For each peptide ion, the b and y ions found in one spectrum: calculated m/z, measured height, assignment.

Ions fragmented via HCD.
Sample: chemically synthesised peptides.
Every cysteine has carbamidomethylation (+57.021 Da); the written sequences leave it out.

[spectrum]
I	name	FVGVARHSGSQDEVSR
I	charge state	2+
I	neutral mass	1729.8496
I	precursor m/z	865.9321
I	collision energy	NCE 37
{490.262, 1000} (y4);{175.119, 606} (y1);{1241.602, 590} (b12);{1101.492, 563} (y10);{304.166, 550} (b3);
{964.433, 425} (y9);{685.826, 383} (b13²⁺);{247.144, 367} (b2);{361.219, 336} (y3);{621.305, 326} (b12²⁺);
{630.372, 323} (b6);{877.401, 308} (y8);{1370.645, 178} (b13);{262.151, 177} (y2);{403.234, 125} (b4);
{735.360, 96} (b14²⁺)

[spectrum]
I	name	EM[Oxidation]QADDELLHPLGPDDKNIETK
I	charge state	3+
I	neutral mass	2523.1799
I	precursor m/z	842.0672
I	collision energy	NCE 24
{1025.010, 1000} (y18²⁺);{1060.529, 842} (y19²⁺);{663.849, 658} (y12²⁺);{1124.558, 612} (y20²⁺);{967.497, 512} (y17²⁺);
{732.378, 351} (y13²⁺);{1116.553, 344} (y10);{1326.690, 247} (y12);{909.983, 244} (y16²⁺);{845.462, 235} (y15²⁺);
{277.085, 233} (b2);{788.920, 191} (y14²⁺);{248.160, 166} (y2);{558.780, 86} (y10²⁺);{424.230, 80} (y7²⁺);
{405.144, 72} (b3);{530.269, 61} (y9²⁺);{1198.505, 58} (b10);{147.113, 55} (y1);{599.756, 54} (b10²⁺);
{476.181, 32} (b4);{1059.532, 30} (y9);{377.203, 29} (y3);{847.452, 26} (y7)

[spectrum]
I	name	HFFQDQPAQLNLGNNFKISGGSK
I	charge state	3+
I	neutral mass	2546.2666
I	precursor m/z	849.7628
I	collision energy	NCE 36
{803.347, 1000} (b6);{285.135, 493} (b2);{435.220, 353} (y5);{1108.575, 315} (y11);{675.289, 296} (b5);
{971.437, 266} (b8);{548.304, 252} (y6);{1099.496, 229} (b9);{560.262, 203} (b4);{432.203, 173} (b3);
{676.399, 163} (y7);{348.188, 154} (y4);{1221.659, 130} (y12);{823.467, 108} (y8);{937.510, 108} (y9);
{147.113, 100} (y1);{1335.702, 95} (y13);{450.704, 88} (b7²⁺);{234.145, 74} (y2);{1051.553, 67} (y10);
{338.148, 64} (b5²⁺);{1326.623, 64} (b11);{1448.786, 59} (y14);{402.177, 53} (b6²⁺);{280.634, 48} (b4²⁺);
{872.971, 48} (y17²⁺);{900.400, 46} (b7)

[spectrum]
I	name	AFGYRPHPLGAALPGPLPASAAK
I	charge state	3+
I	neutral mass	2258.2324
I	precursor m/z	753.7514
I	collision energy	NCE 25
{619.825, 1000} (b12²⁺);{676.367, 766} (b13²⁺);{908.520, 725} (y10);{454.764, 464} (y10²⁺);{584.307, 252} (b11²⁺);
{1351.727, 106} (b13);{829.410, 102} (b7);{520.277, 100} (b9²⁺);{753.404, 92} (b15²⁺);{544.309, 87} (y6);
{548.788, 71} (b10²⁺);{811.467, 70} (y9);{511.306, 63} (y11²⁺);{1021.604, 49} (y11);{377.727, 36} (y8²⁺);
{715.922, 32} (y16²⁺);{1220.700, 26} (y14);{1238.643, 24} (b12);{724.893, 23} (b14²⁺);{415.209, 23} (b7²⁺);
{858.473, 19} (b17²⁺);{463.735, 17} (b8²⁺);{1092.641, 17} (y12);{1021.071, 13} (y21²⁺);{595.299, 12} (b5);
{219.113, 9} (b2);{147.113, 8} (y1);{376.219, 8} (y4);{218.150, 7} (y2);{1167.606, 6} (b11);
{406.237, 6} (y9²⁺);{1163.678, 5} (y13);{942.518, 4} (b19²⁺);{1039.547, 4} (b9);{1057.071, 3} (b22²⁺);
{289.187, 3} (y3);{657.393, 3} (y7)

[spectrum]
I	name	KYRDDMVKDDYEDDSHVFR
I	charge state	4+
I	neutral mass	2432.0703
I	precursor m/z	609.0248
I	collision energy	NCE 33
{175.119, 1000} (y1);{421.256, 871} (y3);{323.177, 631} (y5²⁺);{322.187, 556} (y2);{279.661, 494} (y4²⁺);
{678.321, 427} (b5);{645.347, 412} (y5);{699.284, 410} (y11²⁺);{558.315, 338} (y4);{763.331, 327} (y12²⁺);
{809.361, 310} (b6);{908.429, 308} (b7);{875.401, 293} (y7);{584.257, 233} (y9²⁺);{380.690, 201} (y6²⁺);
{760.374, 188} (y6);{1004.443, 185} (y8);{339.664, 182} (b5²⁺);{633.793, 152} (b10²⁺);{576.279, 149} (b9²⁺);
{438.204, 143} (y7²⁺);{509.223, 124} (y12³⁺);{405.184, 120} (b6²⁺);{715.324, 116} (b11²⁺);{518.766, 114} (b8²⁺);
{454.718, 114} (b7²⁺);{563.294, 110} (b4);{585.926, 103} (y14³⁺);{894.873, 96} (b14²⁺);{641.770, 94} (y10²⁺);
{837.359, 92} (b13²⁺);{502.725, 86} (y8²⁺);{938.389, 65} (b15²⁺);{662.611, 55} (y16³⁺);{542.246, 54} (y13³⁺);
{282.150, 37} (b4²⁺)

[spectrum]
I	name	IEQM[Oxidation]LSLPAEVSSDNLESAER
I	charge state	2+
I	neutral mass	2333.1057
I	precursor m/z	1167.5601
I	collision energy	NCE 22
{1503.692, 1000} (y14);{831.428, 409} (b7);{1107.491, 198} (y10);{718.344, 138} (b6);{631.312, 128} (b5);
{1046.497, 123} (y19²⁺);{1703.808, 115} (y16);{1616.776, 110} (y15);{518.228, 89} (b4);{1206.560, 86} (y11);
{1227.629, 74} (b11);{462.231, 71} (y4);{1335.602, 69} (y12);{1020.459, 57} (y9);{591.273, 44} (y5);
{818.400, 43} (y7);{175.119, 43} (y1);{1128.561, 39} (b10);{999.518, 31} (b9);{304.162, 30} (y2);
{1816.892, 29} (y17);{982.467, 28} (y18²⁺);{933.427, 27} (y8);{1406.639, 27} (y13);{375.199, 25} (y3);
{704.357, 21} (y6);{371.193, 20} (b3);{1872.890, 17} (b17);{1314.661, 16} (b12);{1743.847, 13} (b16);
{928.481, 7} (b8);{1516.720, 6} (b14);{1111.018, 5} (y20²⁺);{1963.928, 5} (y18);{243.134, 5} (b2);
{1401.693, 5} (b13);{752.350, 4} (y14²⁺)

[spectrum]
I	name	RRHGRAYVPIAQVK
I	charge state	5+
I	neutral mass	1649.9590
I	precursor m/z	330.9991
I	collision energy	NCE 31
{299.835, 1000} (b7³⁺);{332.858, 917} (b8³⁺);{147.113, 515} (y1);{365.209, 451} (b9³⁺);{445.277, 434} (y4);
{449.249, 324} (b7²⁺);{498.784, 315} (b8²⁺);{246.181, 261} (y2);{245.481, 177} (b6³⁺);{221.802, 108} (b5³⁺);
{374.240, 73} (y3);{367.718, 67} (b6²⁺);{603.852, 40} (b10²⁺);{332.199, 39} (b5²⁺);{402.904, 37} (b10³⁺)

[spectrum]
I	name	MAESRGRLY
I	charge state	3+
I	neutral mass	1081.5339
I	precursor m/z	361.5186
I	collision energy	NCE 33
{476.254, 1000} (y8²⁺);{376.214, 512} (y6²⁺);{440.735, 178} (y7²⁺);{508.288, 154} (y4);{182.081, 116} (y1);
{332.698, 16} (y5²⁺);{203.085, 13} (b2);{451.266, 13} (y3)